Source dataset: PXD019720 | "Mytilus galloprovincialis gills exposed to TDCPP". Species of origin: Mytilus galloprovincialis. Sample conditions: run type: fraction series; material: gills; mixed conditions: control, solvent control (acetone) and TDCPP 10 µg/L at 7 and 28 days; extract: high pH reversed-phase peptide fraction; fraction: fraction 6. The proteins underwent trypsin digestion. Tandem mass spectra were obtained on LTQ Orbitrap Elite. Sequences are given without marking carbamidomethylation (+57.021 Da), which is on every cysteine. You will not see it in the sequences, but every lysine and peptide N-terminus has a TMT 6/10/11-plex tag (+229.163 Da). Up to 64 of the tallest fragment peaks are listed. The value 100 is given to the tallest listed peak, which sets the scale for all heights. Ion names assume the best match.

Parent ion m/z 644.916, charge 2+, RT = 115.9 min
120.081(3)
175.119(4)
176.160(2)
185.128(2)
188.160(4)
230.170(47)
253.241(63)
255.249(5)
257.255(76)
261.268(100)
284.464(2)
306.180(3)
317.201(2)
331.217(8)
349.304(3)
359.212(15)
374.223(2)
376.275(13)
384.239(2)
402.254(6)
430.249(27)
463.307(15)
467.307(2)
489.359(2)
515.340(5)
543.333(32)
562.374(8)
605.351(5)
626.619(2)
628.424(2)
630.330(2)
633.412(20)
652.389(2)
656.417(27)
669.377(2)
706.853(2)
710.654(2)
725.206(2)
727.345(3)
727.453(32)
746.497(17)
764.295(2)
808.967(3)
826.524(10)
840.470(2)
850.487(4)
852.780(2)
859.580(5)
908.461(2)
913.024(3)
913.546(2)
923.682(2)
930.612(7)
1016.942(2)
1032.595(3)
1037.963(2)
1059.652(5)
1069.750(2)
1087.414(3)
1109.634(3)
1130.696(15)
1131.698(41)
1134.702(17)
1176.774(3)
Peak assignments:
mz,ion
376.28,y1
463.31,y2
562.37,y3
633.41,y4
746.50,y5
859.58,y6
930.61,y7
359.21,b1
430.25,b2
543.33,b3
656.42,b4
727.45,b5
826.52,b6
913.55,b7
331.22,a1
402.25,a2
515.34,a3
628.42,a4
230.17,tag ion
Suggested sequence: EALLAVSK, very high, 99%
Formula: C53[13C]8H107N11[15N]2O16
Matched intensity: 42%
Cleavages seen: 7 of 7
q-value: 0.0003
Source protein: Calcium binding protein 39 (MGAL_10B079328, A0A8B6E768)
Residues the ladder does not order: none